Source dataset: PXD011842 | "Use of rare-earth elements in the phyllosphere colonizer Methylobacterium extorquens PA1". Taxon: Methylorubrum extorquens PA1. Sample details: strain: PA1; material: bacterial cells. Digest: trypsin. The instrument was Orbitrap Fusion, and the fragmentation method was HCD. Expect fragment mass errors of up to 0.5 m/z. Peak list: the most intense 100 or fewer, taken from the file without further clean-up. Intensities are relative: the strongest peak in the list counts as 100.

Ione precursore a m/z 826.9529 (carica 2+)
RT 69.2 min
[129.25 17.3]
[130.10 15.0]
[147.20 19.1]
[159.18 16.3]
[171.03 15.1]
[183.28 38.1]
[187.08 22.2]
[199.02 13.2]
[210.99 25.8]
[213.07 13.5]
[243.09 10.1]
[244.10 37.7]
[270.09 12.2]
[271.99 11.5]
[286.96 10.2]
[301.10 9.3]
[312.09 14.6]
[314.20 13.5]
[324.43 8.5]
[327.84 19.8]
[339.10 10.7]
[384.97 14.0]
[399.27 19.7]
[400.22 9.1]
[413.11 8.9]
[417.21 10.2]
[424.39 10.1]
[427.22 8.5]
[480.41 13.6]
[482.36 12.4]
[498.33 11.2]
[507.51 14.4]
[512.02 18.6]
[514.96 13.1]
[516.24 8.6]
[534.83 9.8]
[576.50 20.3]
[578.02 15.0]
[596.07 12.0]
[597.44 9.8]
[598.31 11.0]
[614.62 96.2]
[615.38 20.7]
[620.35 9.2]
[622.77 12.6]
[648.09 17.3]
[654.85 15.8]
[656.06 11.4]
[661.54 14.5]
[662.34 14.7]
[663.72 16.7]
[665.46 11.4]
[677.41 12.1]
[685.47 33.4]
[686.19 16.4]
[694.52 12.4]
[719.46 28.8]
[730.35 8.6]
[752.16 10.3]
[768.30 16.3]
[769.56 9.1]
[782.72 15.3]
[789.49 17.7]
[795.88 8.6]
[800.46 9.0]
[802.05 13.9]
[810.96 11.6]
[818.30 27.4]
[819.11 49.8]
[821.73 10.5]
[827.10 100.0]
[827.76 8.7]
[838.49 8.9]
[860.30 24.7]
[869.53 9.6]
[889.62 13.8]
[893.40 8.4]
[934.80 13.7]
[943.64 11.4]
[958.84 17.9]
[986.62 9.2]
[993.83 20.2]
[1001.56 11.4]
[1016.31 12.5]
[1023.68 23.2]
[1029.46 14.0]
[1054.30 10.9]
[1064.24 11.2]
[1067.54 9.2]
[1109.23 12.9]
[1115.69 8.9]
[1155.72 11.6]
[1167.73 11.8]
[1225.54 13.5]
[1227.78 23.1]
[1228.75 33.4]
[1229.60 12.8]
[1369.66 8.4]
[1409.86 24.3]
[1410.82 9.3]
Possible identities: {"[Carbamyl]-QAAALVNKDLGGLDPK": "very likely, 90%"}
Mods: carbamylation on the N-terminus; Chemical formula: C71H121N21O24; Precursor mass error: +1.2 ppm; Cleavages seen: 7 of 15; Protein's organism: Methylorubrum extorquens; Measured neutral mass: 1651.891 Da
Peak labels:
147.20: y1
244.10: y2
1155.72: y11
243.09: b2
314.20: b3
498.33: b5
597.44: b6
1067.54: b10
1409.86: b14
129.25: y1-H2O
480.41: b5-H2O
694.52: b7-NH3
818.30: p-H2O++